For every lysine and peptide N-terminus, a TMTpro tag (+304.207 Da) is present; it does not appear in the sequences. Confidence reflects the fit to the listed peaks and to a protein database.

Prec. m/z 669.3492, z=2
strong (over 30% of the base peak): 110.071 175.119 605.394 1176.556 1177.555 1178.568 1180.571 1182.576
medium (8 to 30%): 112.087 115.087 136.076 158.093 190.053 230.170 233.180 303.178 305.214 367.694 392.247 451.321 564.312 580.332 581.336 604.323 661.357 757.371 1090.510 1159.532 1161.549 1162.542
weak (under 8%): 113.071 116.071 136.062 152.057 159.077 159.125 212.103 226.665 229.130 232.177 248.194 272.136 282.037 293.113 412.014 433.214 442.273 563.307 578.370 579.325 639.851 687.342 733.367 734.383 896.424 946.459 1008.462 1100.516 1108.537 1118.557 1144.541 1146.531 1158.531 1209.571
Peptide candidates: {"HYEMLANR": "almost certain"}
Modified residues: only the fixed ones
Theoretical neutral mass: 1336.6882 Da
Mass error: -3.3 ppm
Bonds covered: 5 of 7
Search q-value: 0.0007
From protein: Protein transport protein Sec23B (SEC23B, Q15437)
Protein positions: 332-339
Species: Homo sapiens
Neutral mass: 1336.684 Da
Order taken from the database: L5-N7
Fragment matches: 175.119 = y1 | 110.071 = immonium H | 136.076 = immonium Y | 305.214 = whole tag | 158.093 = y1-NH3 | 112.087 = immonium R-NH3 | 604.323 = y5 | 442.273 = b1 | 272.136 = y2-NH3 | 733.367 = y6 | 896.424 = y7 | 734.383 = b3 | 433.214 = b4++

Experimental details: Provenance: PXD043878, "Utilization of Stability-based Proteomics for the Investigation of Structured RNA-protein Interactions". This sample is of Homo sapiens origin. Sample details: strain: LNCaP; material: nuclear lysate. Digest: trypsin. Instrument: Orbitrap Exploris 480; fragmentation: HCD.